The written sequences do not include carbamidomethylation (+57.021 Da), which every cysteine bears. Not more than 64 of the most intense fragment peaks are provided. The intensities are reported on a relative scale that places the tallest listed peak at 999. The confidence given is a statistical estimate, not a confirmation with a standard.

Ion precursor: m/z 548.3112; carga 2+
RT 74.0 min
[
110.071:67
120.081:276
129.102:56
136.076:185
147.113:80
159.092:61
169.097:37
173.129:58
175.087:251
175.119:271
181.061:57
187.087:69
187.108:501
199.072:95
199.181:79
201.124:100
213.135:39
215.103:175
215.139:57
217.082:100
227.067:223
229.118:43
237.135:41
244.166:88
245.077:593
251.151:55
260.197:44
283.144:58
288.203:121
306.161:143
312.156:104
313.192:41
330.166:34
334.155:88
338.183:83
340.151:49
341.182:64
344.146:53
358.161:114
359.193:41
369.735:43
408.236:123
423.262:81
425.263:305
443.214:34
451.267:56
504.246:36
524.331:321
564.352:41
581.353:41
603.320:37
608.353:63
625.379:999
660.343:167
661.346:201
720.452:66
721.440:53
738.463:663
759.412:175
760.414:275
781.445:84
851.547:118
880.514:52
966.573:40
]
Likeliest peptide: EDILTVHLR (prob. 0.99)
Mods: none; Theoretical neutral mass: 1094.6084 Da; Precursor error: -0.5 ppm; Explained intensity: 56%; Bond coverage: 8 of 8; Organism: Fusobacterium nucleatum; Precursor neutral mass: 1094.608 Da; Order not shown by the fragments: none
Assigned peaks:
  110.07 Imm-H
  173.13 internal TV-CO
  175.12 y1+
  201.12 internal TV
  215.14 internal LT
  217.08 a2+
  227.07 b2-H2O+
  229.12 internal DI
  237.14 internal VH
  245.08 b2+
  251.15 internal HL
  288.20 y2+
  313.19 y5++
  330.17 a3+
  338.18 internal TVH
  340.15 b3-H2O+
  358.16 b3+
  369.74 y6++
  408.24 y3-NH3+
  425.26 y3+
  451.27 internal LTVH
  524.33 y4+
  608.35 y5-NH3+
  625.38 y5+
  720.45 y6-H2O+
  721.44 y6-NH3+
  738.46 y6+
  851.55 y7+
  966.57 y8+

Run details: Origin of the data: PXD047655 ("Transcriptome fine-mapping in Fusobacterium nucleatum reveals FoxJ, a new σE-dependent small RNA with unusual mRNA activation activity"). Origin (species): Fusobacterium nucleatum subsp. nucleatum ATCC 23726. Sample conditions: strain: ATCC 23726; material: cells; genome: NZ_CP028109.1. The peptides come from proteins digested with trypsin. Spectra from Orbitrap Fusion, fragmentation method HCD.